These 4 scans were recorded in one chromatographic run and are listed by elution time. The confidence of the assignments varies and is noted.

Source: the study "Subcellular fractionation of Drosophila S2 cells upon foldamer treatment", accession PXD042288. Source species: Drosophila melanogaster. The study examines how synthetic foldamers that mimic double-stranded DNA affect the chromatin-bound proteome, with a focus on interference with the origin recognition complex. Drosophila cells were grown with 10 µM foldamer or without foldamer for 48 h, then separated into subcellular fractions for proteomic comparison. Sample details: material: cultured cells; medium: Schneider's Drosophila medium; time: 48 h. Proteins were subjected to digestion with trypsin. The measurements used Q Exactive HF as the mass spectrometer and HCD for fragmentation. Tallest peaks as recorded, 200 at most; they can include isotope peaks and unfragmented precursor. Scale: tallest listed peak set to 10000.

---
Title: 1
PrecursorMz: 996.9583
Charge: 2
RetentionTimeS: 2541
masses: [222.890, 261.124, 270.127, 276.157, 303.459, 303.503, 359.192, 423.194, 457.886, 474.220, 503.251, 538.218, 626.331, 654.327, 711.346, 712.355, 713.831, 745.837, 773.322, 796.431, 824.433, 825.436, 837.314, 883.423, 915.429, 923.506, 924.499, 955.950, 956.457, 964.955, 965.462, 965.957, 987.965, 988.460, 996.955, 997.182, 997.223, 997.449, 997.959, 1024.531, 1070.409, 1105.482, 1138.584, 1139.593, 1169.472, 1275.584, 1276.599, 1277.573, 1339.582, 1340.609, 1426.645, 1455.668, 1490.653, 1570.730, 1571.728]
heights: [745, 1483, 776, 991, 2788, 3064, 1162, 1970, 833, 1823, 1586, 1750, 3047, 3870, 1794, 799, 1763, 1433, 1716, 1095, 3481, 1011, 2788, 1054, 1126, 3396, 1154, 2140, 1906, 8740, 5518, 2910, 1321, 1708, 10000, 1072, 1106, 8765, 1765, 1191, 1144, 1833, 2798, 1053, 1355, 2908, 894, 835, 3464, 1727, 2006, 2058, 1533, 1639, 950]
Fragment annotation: none
First choice: unknown

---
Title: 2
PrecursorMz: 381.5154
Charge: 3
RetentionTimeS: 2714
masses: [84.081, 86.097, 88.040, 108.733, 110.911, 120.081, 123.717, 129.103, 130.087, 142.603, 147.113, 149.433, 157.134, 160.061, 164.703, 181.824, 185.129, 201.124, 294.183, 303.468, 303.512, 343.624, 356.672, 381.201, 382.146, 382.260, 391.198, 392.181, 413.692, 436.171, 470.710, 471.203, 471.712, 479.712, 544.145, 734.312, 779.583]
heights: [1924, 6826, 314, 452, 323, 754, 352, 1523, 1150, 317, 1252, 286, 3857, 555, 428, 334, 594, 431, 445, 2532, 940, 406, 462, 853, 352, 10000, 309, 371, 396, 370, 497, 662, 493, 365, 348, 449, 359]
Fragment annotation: none
First choice: no reliable match

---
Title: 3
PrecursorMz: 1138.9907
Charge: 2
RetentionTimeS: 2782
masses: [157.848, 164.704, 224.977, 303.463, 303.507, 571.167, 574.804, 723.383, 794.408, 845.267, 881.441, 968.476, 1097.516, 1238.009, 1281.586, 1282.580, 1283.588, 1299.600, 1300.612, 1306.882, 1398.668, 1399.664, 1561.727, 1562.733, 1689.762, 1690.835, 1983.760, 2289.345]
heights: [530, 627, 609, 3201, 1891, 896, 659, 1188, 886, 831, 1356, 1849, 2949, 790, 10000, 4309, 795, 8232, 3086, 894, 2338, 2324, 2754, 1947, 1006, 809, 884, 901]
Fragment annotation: none
First choice: not identified

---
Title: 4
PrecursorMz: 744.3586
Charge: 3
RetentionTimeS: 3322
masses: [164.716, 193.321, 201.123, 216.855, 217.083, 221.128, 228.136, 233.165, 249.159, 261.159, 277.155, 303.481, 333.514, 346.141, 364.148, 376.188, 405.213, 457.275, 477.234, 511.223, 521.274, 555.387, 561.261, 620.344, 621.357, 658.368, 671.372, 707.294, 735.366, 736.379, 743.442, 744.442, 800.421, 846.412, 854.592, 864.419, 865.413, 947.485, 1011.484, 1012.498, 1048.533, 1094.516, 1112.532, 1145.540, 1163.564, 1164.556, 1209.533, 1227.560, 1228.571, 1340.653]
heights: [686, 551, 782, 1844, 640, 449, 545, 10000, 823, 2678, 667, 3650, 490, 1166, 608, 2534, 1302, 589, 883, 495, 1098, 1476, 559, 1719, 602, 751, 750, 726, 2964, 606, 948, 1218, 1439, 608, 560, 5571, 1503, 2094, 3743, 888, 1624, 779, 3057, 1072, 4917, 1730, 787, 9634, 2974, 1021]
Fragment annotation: none
First choice: unknown